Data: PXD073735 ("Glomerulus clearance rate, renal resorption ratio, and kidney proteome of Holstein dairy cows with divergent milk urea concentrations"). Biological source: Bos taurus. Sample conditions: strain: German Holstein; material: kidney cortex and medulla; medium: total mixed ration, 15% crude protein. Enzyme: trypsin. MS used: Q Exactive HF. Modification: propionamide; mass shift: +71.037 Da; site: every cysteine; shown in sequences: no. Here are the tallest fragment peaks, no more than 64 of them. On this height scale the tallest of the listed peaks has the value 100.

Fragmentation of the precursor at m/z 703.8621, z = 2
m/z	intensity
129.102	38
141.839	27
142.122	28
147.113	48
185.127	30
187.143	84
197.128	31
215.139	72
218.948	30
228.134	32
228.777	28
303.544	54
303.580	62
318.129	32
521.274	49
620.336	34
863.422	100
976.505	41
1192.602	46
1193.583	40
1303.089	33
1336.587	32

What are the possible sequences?
ITTDIDQVCSIK (99%)

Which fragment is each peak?
  863.422 y7
  187.143 a2
  215.139 b2
  521.274 y4
  147.113 y1
  1192.602 y10
  976.505 y8
  129.102 y1-18
  620.336 y5
  228.134 int(QV)
  318.129 int(TTD)
  197.128 b2-18

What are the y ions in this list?
y1, y4, y5, y7, y8 and y10.

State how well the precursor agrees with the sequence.
The calculated m/z comes out at 703.8634, for an error of -1.9 ppm.

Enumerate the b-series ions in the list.
b2.

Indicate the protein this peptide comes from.
Cation-independent mannose-6-phosphate receptor (IGF2R, P08169), residues 934 to 945.